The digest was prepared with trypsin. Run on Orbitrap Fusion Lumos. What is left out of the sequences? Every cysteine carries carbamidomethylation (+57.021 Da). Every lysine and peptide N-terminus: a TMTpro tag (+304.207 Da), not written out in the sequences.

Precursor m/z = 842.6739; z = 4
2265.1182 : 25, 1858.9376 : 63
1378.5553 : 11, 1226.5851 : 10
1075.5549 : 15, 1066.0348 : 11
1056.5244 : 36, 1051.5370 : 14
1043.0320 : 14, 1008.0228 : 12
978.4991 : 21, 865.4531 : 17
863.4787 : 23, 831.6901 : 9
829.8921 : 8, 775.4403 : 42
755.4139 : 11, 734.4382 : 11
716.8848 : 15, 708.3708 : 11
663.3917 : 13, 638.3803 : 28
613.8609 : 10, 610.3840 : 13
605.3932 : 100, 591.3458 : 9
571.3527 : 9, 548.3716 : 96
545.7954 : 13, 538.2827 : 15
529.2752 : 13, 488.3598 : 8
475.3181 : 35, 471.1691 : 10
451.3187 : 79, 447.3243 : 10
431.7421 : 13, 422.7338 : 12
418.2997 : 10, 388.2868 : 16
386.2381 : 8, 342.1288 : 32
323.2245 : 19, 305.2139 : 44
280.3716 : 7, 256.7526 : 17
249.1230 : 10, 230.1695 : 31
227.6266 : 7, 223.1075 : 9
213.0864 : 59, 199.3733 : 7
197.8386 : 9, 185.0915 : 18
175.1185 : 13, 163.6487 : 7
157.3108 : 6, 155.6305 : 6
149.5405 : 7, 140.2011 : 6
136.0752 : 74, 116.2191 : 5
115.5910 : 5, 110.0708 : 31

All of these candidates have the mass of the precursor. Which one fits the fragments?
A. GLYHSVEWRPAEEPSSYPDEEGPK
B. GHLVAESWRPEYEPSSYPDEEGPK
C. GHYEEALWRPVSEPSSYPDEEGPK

Option A. Matched b and y fragment ions: 16 for A, 10 for B and 10 for C.

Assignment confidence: near certain
Ion assignments: y1 451.32 | y2 548.37 | y3 605.39 | y4 734.44 | y5 863.48 | y6 978.50 | y7 1075.55 | y7(2+) 538.28 | b2 475.32 | b3 638.38 | b4 775.44 | b5(2+) 431.74 | b7(2+) 545.80 | b9(2+) 716.88 | b12(2+) 865.45 | b13 1858.94 | y7-H2O(2+) 529.28 | b5-H2O(2+) 422.73 | b9-NH3(2+) 708.37 | b16-H2O(2+) 1056.52 | a2 447.32 | a3 610.38 | int. PS 185.09 | int. PD 213.09 | int. PDE 342.13 | int. PDEE 471.17 | H immonium 110.07 | Y immonium 136.08 | intact tag 305.21